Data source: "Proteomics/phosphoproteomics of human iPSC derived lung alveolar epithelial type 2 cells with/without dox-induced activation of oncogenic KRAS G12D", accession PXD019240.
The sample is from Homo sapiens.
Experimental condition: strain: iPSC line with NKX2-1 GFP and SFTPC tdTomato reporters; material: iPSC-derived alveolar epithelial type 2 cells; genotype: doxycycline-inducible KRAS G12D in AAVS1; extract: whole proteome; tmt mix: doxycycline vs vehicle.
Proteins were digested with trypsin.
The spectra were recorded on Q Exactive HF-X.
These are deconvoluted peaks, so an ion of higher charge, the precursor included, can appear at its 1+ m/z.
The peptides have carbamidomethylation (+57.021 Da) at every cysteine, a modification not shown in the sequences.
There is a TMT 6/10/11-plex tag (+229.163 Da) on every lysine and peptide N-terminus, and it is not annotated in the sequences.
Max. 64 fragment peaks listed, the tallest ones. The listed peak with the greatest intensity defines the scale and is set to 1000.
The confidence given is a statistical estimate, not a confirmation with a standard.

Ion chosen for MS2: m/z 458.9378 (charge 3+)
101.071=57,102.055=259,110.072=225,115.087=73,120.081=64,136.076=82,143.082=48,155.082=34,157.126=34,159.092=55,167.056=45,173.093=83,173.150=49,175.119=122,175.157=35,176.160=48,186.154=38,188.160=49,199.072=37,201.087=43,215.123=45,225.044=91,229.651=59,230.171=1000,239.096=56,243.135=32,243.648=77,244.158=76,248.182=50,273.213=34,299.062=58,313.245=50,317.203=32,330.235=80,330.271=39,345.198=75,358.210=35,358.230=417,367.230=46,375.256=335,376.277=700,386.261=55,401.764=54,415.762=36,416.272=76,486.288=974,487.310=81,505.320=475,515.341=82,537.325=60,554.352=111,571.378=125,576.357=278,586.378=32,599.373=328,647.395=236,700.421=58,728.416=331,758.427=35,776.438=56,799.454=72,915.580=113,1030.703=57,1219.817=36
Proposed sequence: QQLEAAEK
How sure: very high, 99%
Other contenders: none in contention
Mods: only the fixed ones | Chemical formula: C54[13C]8H105N13[15N]2O19 | Precursor mass error: -0.3 ppm | Bonds covered: 7 of 7 | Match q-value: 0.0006 | Source protein: CAP-Gly domain-containing linker protein 1 (CLIP1, P30622) | Position in protein: 795-802 | Measured neutral mass: 1373.792 Da | Order not shown by the fragments: none
Peaks accounted for: immonium Q 101.071; immonium E 102.055; AA-CO internal 115.087; AA internal 143.082; EA-CO internal 173.093; EA internal 201.087; whole tag 230.171; LE internal 243.135; y2-H2O^2 244.158; a1 330.235; b1 358.230; y1 376.277; b2 486.288; y2-H2O 487.310; y2 505.320; a3 571.378; y3 576.357; b3 599.373; y4 647.395; a4 700.421; b4 728.416; y5-H2O 758.427; y5 776.438; b5 799.454